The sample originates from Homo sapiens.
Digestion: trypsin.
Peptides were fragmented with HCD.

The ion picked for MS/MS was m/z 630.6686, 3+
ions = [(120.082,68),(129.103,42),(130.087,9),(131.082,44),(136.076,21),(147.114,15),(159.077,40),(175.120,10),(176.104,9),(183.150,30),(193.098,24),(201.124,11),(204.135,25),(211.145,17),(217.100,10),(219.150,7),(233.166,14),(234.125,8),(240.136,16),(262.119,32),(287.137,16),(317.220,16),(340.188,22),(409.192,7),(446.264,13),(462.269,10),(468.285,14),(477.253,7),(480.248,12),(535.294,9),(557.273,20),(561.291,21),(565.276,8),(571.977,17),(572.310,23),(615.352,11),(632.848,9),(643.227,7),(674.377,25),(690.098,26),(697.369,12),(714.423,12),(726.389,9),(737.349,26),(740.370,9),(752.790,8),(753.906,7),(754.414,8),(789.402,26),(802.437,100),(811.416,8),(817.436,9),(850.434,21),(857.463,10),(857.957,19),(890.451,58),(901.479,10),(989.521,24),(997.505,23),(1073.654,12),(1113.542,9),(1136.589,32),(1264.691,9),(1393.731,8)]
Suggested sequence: SAQPIEKFVTDIDELGK
Conf.: 0.99
Calculated monoisotopic mass: 1888.9782 Da
Precursor mass error: +3.0 ppm
Explained intensity: 66%
Source protein: Cyclin-dependent kinase 6 (CDK6, Q00534)
Protein positions: 258-274
Precursor neutral mass: 1888.984 Da
Order not fixed by the main ion series: S1-A2
Marked peaks: imm. F = 120.082, y1-H2O+ = 129.103, y1-NH3+ = 130.087, a2+ = 131.082, y1+ = 147.114, b2+ = 159.077, internal PI-CO = 183.150, internal VT = 201.124, y2+ = 204.135, internal PI = 211.145, b3+ = 287.137, y3+ = 317.220, internal PIE = 340.188, y4+ = 446.264, internal PIEK = 468.285, b5-NH3+ = 480.248, y14+++ = 535.294, y5+ = 561.291, internal PIEKF = 615.352, y11++ = 632.848, y6+ = 674.377, y12++ = 697.369, internal PIEKFV = 714.423, y13++ = 753.906, b7+ = 754.414, y7+ = 789.402, y14++ = 802.437, y15-H2O++ = 857.463, y15-NH3++ = 857.957, y8+ = 890.451, b8+ = 901.479, y9+ = 989.521, y10+ = 1136.589, y11+ = 1264.691, y12+ = 1393.731